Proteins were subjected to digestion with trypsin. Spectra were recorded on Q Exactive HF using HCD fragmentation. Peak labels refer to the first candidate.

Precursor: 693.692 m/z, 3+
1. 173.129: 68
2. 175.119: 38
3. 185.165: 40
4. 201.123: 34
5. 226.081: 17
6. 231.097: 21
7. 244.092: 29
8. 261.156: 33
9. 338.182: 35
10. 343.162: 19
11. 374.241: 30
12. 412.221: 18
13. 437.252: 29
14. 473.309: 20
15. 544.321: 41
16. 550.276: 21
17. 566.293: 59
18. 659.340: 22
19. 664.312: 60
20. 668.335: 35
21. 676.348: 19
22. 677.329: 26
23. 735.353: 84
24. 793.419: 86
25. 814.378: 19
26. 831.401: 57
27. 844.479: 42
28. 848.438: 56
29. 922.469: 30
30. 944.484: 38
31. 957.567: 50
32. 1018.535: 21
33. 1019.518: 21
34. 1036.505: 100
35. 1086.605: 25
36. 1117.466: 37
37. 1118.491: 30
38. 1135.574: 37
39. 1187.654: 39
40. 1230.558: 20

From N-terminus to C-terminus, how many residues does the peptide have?
It has 18 residues.

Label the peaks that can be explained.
[(175.119, "y1"), (226.081, "NE-H2O internal"), (244.092, "NE internal"), (338.182, "y2"), (343.162, "VNE internal"), (412.221, "b5"), (437.252, "y3"), (566.293, "y4"), (668.335, "b7"), (676.348, "y5-H2O"), (677.329, "y5-NH3"), (793.419, "y6"), (814.378, "b8-NH3"), (831.401, "b8"), (922.469, "y7"), (944.484, "b9"), (1036.505, "y8"), (1135.574, "y9")]

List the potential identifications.
1) GPSAVQQYLVNEVQEVYR (0.90)
Probable co-eluting peptide: SLTELEELVINK (2+), giving b2 201.123, y2 261.156, y3 374.241, y4 473.309, y7 844.479, y8 957.567, y9 1086.605, y10 1187.654